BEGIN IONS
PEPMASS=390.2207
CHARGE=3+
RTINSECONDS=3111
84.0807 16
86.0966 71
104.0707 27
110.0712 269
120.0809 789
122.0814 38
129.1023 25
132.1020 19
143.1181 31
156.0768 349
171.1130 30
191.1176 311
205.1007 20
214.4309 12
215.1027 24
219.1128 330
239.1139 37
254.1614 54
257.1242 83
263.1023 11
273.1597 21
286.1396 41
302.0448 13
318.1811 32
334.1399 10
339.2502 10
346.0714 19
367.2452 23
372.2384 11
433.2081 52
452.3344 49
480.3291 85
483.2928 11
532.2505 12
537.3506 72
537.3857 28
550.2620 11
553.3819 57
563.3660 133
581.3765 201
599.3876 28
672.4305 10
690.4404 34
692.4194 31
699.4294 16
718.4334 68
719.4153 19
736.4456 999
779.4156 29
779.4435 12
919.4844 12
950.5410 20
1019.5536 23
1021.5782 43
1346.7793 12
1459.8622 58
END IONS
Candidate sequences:
* FAVDPRIITH (99%)
Bonds covered: 7 of 9
From protein: Probable helicase with zinc finger domain (HELZ, P42694)
Position in protein: 1220-1229
Protein's organism: Homo sapiens
Fragment assignments: 86.0966 = imm. L/I | 110.0712 = imm. H | 120.0809 = imm. F | 143.1181 = internal AV-CO | 156.0768 = y1 | 171.1130 = internal AV | 191.1176 = a2 | 215.1027 = internal VD | 219.1128 = b2 | 239.1139 = y2-H2O | 254.1614 = internal PR | 257.1242 = y2 | 286.1396 = internal AVD | 318.1811 = b3 | 367.2452 = internal PRI | 433.2081 = b4 | 480.3291 = internal PRII | 483.2928 = y4 | 581.3765 = internal PRIIT | 718.4334 = y6-H2O | 719.4153 = y6-NH3 | 736.4456 = y6 | 950.5410 = y8 | 1021.5782 = y9

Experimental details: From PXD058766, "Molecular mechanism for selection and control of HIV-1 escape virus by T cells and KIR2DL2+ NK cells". Organisms in this study: Homo sapiens and Human immunodeficiency virus 1. Sample details: strain: CD4.221-C*12:02; material: B lymphoblastoid cells; treatment: HIV-1 NL4-3 PolV472A infection; genotype: virus Pol V472A mutant; time: 3 days post infection; extract: HLA class I peptides (W6/32 immunoprecipitation); fraction: even fraction pool. The peptides were analyzed without enzymatic digestion. The data come from Q Exactive HF.